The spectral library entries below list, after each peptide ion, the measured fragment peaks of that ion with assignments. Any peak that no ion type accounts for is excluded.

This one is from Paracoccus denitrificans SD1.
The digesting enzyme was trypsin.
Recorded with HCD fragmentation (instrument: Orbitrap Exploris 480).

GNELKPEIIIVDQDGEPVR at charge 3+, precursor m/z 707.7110
915.416/999 (y8)
994.556/983 (b9)
881.472/818 (b8)
1014.484/708 (y9)
557.304/663 (y5)
371.240/524 (y3)
800.389/478 (y7)
672.330/463 (y6)
1107.643/318 (b10)
1127.570/245 (y10)
301.114/201 (b3)
783.363/186 (y7-NH3)
175.119/167 (y1)
414.198/150 (b4)
185.165/112 (int. IV-CO)
354.213/108 (y3-NH3)
244.092/103 (int. NE)
453.270/98 (int. PEII)
468.282/93 (int. ELKP)
898.396/89 (y8-NH3)
213.159/83 (int. IV)
340.185/83 (int. PEI)
215.102/75 (int. VD)
227.103/66 (int. PE)
172.072/64 (b2)
977.535/64 (b9-NH3)
497.784/62 (b9²⁺)
542.290/60 (b5)
Confidence in the match: almost certain

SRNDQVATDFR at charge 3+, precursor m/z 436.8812
322.187/999 (y2)
601.269/853 (b5)
609.299/646 (y5)
538.262/379 (y4)
473.211/363 (b4)
175.119/233 (y1)
700.339/200 (b6)
591.287/154 (y5-H2O)
301.138/119 (b5²⁺)
237.109/101 (b4²⁺)
708.366/96 (y6)
120.081/79 (imm. F)
672.343/78 (a6)
158.092/77 (y1-NH3)
305.159/74 (y2-NH3)
296.149/73 (y5-H2O²⁺)
101.071/64 (imm. Q)
292.625/59 (b5-NH3²⁺)
Confidence in the match: almost certain